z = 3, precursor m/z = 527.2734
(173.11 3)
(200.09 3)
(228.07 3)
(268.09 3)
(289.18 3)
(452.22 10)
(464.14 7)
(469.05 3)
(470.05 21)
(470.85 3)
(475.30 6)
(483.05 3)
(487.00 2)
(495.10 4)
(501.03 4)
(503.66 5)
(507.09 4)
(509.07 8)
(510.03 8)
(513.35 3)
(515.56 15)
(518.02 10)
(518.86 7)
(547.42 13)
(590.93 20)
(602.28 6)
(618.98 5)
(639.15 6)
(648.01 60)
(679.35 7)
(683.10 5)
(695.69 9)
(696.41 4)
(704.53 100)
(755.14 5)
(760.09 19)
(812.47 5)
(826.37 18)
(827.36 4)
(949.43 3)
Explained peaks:
  547.42 y(9)^2+
  590.93 y(10)^2+
  648.01 y(11)^2+
  704.53 y(12)^2+
  755.14 y(13)^2+
  173.11 b(2)
  268.09 b(3)-18
  470.05 y(12)^3+ or b(5)-17
  695.69 y(12)-18^2+ or y(12)-17^2+
Sequences that fit:
1. ATINSGAYEQEIKR [99%]
Modifications: none
Precursor mass error: -1.1 ppm
Share of listed intensity explained: 55%
Cleavages seen: 5 of 13
Observed mass: 1578.798 Da
Order not fixed by the main ion series: G6-R14

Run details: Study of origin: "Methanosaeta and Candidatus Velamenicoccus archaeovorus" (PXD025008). Sample conditions: run type: fraction series; organism: Methanosaeta and Candidatus Velamenicoccus archaeovorus (enrichment culture); material: cells; medium: methanogenic medium with limonene as carbon source; extract: 10 000 S pellet (10kS cells); fraction: gel slice 01. Digest: trypsin. The mass spectrometer used was LTQ Orbitrap Velos, with CID as the fragmentation method. Fragment m/z values are accurate only to about 0.5.